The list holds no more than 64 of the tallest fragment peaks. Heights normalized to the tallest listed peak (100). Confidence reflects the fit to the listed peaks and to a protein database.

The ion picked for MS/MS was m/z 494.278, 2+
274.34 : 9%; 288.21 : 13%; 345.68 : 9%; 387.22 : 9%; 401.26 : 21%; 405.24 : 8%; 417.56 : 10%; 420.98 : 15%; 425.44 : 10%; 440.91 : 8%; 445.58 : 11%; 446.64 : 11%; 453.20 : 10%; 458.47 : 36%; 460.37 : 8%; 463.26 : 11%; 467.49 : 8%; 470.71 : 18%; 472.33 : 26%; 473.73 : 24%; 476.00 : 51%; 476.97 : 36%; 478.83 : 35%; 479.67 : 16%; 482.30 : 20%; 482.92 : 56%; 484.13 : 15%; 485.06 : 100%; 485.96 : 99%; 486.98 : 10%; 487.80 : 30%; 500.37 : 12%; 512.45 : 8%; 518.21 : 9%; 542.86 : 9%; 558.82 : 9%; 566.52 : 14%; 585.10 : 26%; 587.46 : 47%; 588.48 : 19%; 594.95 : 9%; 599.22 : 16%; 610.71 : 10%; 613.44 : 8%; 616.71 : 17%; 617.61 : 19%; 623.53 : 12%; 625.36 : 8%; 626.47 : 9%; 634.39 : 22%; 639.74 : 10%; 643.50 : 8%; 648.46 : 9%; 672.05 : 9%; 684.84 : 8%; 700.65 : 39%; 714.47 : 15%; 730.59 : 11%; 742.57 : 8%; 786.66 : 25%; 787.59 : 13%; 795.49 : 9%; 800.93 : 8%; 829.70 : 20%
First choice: TGELELAVR 98%
PTMs: none
Molecular formula: C42H74N12O15
Theoretical neutral mass: 986.5397 Da
Share of listed intensity explained: 29%
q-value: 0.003
From protein: C2 domain-containing protein (SELMODRAFT_123924, D8SSQ2)
Protein positions: 472-480
Protein's organism: Selaginella moellendorffii
Assigned peaks: {"y2": 274.34, "y4": 458.47, "y5": 587.46, "y6": 700.65, "y7": 829.70, "b3": 288.21, "b4": 401.26, "b6": 643.50, "b7": 714.47, "b5-H2O": 512.45, "b6-H2O": 625.36, "b8-H2O": 795.49, "prec-H2O²⁺": 485.06, "y5+i": 588.48}

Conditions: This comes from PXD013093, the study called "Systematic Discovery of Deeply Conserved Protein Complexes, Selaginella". Species sampled: Selaginella moellendorffii. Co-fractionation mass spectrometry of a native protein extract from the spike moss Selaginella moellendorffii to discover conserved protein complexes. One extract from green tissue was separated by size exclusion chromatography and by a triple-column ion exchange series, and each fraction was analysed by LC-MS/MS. Conditions of this sample: run type: fraction series; material: green tissue; extract: native protein extract, size exclusion chromatography; fraction: SEC fraction 03. The peptides come from proteins digested with trypsin. Note that the instrument was Orbitrap Fusion Lumos. The fragment scans are low resolution (about ±0.5 m/z).